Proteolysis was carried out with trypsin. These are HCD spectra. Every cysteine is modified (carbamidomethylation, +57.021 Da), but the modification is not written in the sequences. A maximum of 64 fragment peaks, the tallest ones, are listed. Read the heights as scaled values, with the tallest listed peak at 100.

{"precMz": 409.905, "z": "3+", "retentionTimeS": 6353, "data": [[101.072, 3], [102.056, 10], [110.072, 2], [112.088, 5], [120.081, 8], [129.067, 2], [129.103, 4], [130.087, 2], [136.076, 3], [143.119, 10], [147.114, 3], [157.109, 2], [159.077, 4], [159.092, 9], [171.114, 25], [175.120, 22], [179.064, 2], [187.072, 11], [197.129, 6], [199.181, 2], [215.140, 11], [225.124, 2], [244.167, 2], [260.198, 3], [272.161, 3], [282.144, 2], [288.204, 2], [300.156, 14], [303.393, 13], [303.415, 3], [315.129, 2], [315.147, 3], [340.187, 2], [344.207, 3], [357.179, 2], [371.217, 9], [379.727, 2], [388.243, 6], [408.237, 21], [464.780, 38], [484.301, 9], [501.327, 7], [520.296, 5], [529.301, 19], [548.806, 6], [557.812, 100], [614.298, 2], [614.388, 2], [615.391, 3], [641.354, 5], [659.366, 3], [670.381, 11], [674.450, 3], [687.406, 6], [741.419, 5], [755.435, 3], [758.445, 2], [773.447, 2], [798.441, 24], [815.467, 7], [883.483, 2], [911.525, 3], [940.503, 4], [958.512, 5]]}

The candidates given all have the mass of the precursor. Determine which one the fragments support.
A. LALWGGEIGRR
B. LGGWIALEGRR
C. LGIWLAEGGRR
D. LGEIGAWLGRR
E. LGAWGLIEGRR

Option D, LGEIGAWLGRR. Totals of matched b and y ions: 5 for A, 5 for B, 5 for C, 14 for D and 5 for E.

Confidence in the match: 99%
Ions assigned: 557.812: y10(2+), 464.780: y8(2+), 171.114: b2, 798.441: y7-17, 175.120: y1, 408.237: y7(2+), 529.301: y9(2+), 300.156: b3, 187.072: int GE, 670.381: y5-17, 143.119: a2, 102.056: imm(E), 371.217: y3-17, 484.301: y4-17, 159.092: imm(W), 501.327: y4, 815.467: y7, 388.243: y3, 548.806: y10-18(2+), 687.406: y5, 520.296: y9-18(2+), 112.088: imm(R-17), 741.419: y6-17, 159.077: int GE-28, 315.147: int GAW, 101.072: int GA-28, 272.161: a3, 344.207: y5(2+), 911.525: y8-17, 282.144: b3-18, 357.179: int GEIG, 379.727: y6(2+), 758.445: y6, 157.109: y1-18, 129.067: int GA